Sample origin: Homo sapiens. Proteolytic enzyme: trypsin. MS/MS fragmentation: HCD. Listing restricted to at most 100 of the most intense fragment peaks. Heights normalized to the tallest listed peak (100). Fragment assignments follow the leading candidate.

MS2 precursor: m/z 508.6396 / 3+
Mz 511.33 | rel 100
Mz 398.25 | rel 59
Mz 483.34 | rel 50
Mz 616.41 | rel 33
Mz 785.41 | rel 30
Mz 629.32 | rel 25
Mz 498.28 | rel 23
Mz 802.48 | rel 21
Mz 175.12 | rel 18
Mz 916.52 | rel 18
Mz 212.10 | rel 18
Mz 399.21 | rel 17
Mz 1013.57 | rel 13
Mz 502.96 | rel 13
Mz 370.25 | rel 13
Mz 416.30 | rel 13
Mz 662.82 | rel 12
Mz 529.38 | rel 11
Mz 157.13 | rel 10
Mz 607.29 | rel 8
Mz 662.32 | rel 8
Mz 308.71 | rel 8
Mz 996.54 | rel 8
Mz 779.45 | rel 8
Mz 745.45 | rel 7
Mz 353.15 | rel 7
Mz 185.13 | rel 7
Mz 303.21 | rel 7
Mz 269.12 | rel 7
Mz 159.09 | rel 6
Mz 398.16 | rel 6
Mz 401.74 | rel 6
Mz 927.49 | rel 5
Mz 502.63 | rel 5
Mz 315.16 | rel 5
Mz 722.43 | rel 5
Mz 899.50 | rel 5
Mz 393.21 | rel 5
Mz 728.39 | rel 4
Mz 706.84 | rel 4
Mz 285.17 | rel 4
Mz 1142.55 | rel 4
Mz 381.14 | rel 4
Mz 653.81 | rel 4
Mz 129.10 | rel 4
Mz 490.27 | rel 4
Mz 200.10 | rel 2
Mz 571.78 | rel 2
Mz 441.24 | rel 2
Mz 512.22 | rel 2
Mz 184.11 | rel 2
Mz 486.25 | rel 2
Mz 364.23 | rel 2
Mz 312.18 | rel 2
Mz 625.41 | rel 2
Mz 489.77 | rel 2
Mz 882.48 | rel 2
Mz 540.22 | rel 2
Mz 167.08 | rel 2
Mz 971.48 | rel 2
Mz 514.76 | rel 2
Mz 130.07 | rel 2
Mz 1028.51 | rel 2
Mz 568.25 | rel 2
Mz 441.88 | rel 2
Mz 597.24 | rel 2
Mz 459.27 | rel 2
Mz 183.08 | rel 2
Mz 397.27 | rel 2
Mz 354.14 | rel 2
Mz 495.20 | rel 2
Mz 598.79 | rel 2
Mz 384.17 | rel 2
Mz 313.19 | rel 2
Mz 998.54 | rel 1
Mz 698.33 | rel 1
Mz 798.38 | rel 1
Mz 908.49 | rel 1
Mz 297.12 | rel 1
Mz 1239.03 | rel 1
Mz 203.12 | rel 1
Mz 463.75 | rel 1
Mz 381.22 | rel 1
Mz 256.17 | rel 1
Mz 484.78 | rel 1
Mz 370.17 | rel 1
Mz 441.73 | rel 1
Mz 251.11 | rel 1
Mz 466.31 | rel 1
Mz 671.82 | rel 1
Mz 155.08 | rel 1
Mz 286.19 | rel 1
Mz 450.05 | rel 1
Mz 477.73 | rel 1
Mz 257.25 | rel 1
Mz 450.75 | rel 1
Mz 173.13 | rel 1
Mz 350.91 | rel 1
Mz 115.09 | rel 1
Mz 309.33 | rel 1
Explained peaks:
| m/z | ion |
|---|---|
| 175.12 | y1+ +R |
| 303.21 | y2+ +K |
| 416.30 | y3+ +L |
| 529.38 | y4+ +L |
| 616.41 | y5+ +S |
| 308.71 | y5++ |
| 745.45 | y6+ +E |
| 802.48 | y7+ +G |
| 401.74 | y7++ |
| 916.52 | y8+ +N |
| 1013.57 | y9+ +P |
| 285.17 | b3+ +RGA |
| 398.25 | b4+ +L |
| 511.33 | b5+ +I |
| 256.17 | b5++ |
| 722.43 | b7+ +PN |
| 779.45 | b8+ +G |
| 908.49 | b9+ +E |
| 286.19 | y2-NH3+ |
| 364.23 | y6-H2O++ |
| 899.50 | y8-NH3+ |
| 996.54 | y9-NH3+ |
| 498.28 | y9-H2O++ |
| 381.22 | b4-NH3+ |
| 370.25 | a4+ |
| 483.34 | a5+ |
| 502.63 | prec-H2O+++ |
| 502.96 | prec-NH3+++ |
| 157.13 | internal AL-CO |
| 184.11 | internal PN-CO |
| 185.13 | internal AL |
| 212.10 | internal PN |
| 269.12 | internal PNG |
| 398.16 | internal PNGE |
Top candidate: RGALIPNGESLLKR - 99%
Modified residues: none | Molecular formula: C66H118N22O19 | Calculated monoisotopic mass: 1522.8944 Da | Error: +1.7 ppm | Bond coverage: 11 of 13 | Source protein: Postacrosomal sheath WW domain-binding protein (WBP2NL, Q6ICG8) | Residues: 12-25 | Order not fixed by the main ion series: R1-A3